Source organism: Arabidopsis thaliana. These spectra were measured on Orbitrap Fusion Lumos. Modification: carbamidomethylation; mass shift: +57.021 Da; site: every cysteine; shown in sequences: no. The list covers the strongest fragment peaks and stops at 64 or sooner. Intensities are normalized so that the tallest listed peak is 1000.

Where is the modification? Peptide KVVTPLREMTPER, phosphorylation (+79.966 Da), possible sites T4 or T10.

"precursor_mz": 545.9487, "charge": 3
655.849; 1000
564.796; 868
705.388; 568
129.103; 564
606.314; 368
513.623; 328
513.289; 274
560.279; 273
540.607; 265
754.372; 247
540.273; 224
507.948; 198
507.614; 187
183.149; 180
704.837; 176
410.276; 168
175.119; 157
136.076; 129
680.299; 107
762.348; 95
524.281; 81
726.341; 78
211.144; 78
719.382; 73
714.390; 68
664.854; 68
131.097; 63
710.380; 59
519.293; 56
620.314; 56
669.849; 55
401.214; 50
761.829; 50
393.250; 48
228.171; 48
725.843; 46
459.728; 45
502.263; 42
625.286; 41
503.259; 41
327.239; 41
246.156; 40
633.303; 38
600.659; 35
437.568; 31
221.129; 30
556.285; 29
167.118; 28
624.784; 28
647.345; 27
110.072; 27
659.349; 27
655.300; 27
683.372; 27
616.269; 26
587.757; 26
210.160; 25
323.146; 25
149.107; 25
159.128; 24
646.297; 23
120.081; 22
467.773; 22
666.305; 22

It is on T4, making the peptide KVVT(ph)PLREMTPER. Looking at y7++ at 459.728, y9++ at 564.796 and y6 at 762.348, the match is with T4, not with T10.

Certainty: near certain
Assigned peaks: 175.12 [y1], 401.21 [y3], 502.26 [y4], 633.30 [y5], 762.35 [y6], 459.73 [y7++], 564.80 [y9++], 655.30 [y10++], 704.84 [y11++], 754.37 [y12++], 228.17 [b2], 327.24 [b3], 556.29 [y9-NH3++], 606.31 [y10-H3PO4++], 646.30 [y10-H2O++], 655.85 [y11-H3PO4++], 705.39 [y12-H3PO4++], 210.16 [b2-H2O], 211.14 [b2-NH3], 410.28 [b4-H3PO4], 513.29 [prec-H3PO4+++], 540.27 [prec-NH3+++], 513.62 [prec-H3PO4+++ iso1], 540.61 [prec-NH3+++ iso1]